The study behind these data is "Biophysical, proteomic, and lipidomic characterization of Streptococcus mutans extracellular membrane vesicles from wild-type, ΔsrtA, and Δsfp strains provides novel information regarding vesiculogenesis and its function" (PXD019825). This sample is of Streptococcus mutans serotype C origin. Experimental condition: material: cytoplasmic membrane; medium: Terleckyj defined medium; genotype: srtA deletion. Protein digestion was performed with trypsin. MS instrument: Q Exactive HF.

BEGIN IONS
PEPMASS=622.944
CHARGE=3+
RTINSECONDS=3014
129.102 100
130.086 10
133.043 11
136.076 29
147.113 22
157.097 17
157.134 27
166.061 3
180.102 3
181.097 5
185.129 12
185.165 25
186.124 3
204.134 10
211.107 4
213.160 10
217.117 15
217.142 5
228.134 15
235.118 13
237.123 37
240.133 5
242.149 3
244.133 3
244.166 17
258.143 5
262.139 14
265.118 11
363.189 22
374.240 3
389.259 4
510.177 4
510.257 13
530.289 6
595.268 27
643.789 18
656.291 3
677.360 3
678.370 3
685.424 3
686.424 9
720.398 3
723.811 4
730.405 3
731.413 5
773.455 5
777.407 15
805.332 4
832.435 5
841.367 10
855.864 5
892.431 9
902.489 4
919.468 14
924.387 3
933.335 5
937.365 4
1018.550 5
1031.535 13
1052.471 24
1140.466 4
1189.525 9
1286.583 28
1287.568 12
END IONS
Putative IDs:
1. GVTYC(cam)PHC(cam)DGPLFTDK	99%
Matched intensity: 62%
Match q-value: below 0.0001
Residues the ladder does not order: G1-V2, P11-L12
Fragment annotation: 129.102 is a2+, 237.123 is internal-TY-CO, 136.076 is Y immonium, 1286.583 is y11+, 595.268 is y10++, 1052.471 is y9+, 147.113 is y1+, 363.189 is y3+, 643.789 is y11++, 157.097 is b2+, 777.407 is y7+, 262.139 is y2+, 510.257 is y4+, 235.118 is internal-PH, 133.043 is C(cam) immonium, 265.118 is internal-TY, 130.086 is y1-NH3+, 1189.525 is y10+, 892.431 is y8+, 258.143 is b3+, 855.864 is y14++, 240.133 is b3-H2O+, 510.177 is internal-PHC(cam)D, 805.332 is y13++, 723.811 is y12++, 244.133 is y2-H2O+, 720.398 is y6+